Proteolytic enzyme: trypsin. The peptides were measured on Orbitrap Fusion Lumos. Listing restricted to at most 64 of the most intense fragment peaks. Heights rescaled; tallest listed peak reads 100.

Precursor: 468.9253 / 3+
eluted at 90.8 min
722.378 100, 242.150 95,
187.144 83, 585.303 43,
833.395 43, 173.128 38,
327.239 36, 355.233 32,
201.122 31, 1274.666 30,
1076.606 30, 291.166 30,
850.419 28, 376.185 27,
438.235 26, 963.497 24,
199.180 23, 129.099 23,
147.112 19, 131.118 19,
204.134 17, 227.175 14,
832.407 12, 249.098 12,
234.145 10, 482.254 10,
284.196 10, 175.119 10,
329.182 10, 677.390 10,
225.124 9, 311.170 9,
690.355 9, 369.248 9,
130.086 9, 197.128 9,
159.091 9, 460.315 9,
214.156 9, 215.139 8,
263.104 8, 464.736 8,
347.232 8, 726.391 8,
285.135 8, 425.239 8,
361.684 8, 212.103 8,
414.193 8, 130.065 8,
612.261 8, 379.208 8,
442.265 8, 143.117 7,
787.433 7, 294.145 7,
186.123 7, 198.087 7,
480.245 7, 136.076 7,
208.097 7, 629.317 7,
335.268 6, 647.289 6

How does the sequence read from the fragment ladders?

The 3+ precursor ion, m/z 468.9253, has neutral mass 1403.754 Da.

Beginning at water plus a proton (19.018), read the y ions from the C-terminus:
y1 147.112: +128.094 = K
y2 204.134: +57.022 = G
y3 291.166: +87.032 = S
y4 438.235: +147.069 = F
y5 585.303: +147.068 = F
y7 850.419: +265.116 = a gap that fits H + Q (order open)
y8 963.497: +113.078 = L/I
Subtracting the last y ion from MH+: 441.26 = a gap, not read here

b series, read from the N-terminus, beginning at a proton (1.007):
b2 242.150: +241.143 = a gap that fits L/I + Q (order open)
b3 329.182: +87.032 = S
b4 442.265: +113.083 = L/I

Partial sequence: [gap 241.143]SLL[gap 265.116]FFSGK. L = Leu or Ile.

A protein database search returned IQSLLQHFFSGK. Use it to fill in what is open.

Gap 241.143 -> IQ (241.143)
Gap 265.116 -> QH (265.117)
Whole peptide: calculated 1403.756 Da, measured 1403.754.

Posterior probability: 99%
Marked peaks: 147.11 [y1 +K]; 204.13 [y2 +G]; 291.17 [y3 +S]; 438.24 [y4 +F]; 585.30 [y5 +F]; 361.68 [y6++ +H]; 850.42 [y7 +Q]; 963.50 [y8 +L]; 482.25 [y8++]; 242.15 [b2 +IQ]; 329.18 [b3 +S]; 442.27 [b4 +L]; 130.09 [y1-NH3]; 186.12 [y2-H2O]; 832.41 [y7-H2O]; 833.40 [y7-NH3]; 225.12 [b2-NH3]; 311.17 [b3-H2O]; 425.24 [b4-NH3]; 214.16 [a2]; 173.13 [internal SL-CO]; 199.18 [internal LL-CO]; 201.12 [internal SL]; 227.18 [internal LL]; 285.14 [internal HF]; 355.23 [internal LLQ]; 379.21 [internal LQH]